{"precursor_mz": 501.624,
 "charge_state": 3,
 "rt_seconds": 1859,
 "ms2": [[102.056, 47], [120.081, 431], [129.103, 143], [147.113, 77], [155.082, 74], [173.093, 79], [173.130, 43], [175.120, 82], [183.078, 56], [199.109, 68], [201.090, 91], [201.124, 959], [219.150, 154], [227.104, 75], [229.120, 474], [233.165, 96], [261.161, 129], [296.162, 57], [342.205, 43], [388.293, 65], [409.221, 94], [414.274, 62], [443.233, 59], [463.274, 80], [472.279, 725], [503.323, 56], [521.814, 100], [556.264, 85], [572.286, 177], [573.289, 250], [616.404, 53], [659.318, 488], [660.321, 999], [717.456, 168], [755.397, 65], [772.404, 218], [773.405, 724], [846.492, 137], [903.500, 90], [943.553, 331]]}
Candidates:
1. EALFVPETLDLKK (99%)
Elemental formula: C70H115N15O21
Calculated monoisotopic mass: 1501.8392 Da
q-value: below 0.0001
Neutral mass: 1501.850 Da
Residues the ladder does not order: E1-A2, L3-F4, L11-K12
Peak labels: a1 = 102.056 | F immonium = 120.081 | y1-H2O = 129.103 | y1 = 147.113 | a2 = 173.093 | b2-H2O = 183.078 | b2 = 201.090 | b3-H2O = 296.162 | y3 = 388.293 | b4-H2O = 443.233 | y8-H2O^2 = 463.274 | y8^2 = 472.279 | y4 = 503.323 | y9^2 = 521.814 | internal-PETLD = 556.264 | y5 = 616.404 | y6 = 717.456 | y7 = 846.492 | y8 = 943.553
Further peaks fit a co-eluting peptide: DLLSYAYR, 2+, precursor 500.76. Ions: y1 = 175.120 | b2 = 229.120 | b3 = 342.205 | y3 = 409.221 | y4 = 572.286 | y5 = 659.318 | y6 = 772.404

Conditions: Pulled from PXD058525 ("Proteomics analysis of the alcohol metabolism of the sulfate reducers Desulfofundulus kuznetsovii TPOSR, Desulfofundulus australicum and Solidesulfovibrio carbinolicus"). The sample: material: cells; genotype: wild type; treatment: electron donor: methanol; dose: 20 mM; medium: sulfate basal medium with cobalt and vitamin B12; time: mid-exponential phase. Proteins were digested with trypsin. Fragmentation was carried out by HCD, with Orbitrap Exploris 480 as the instrument.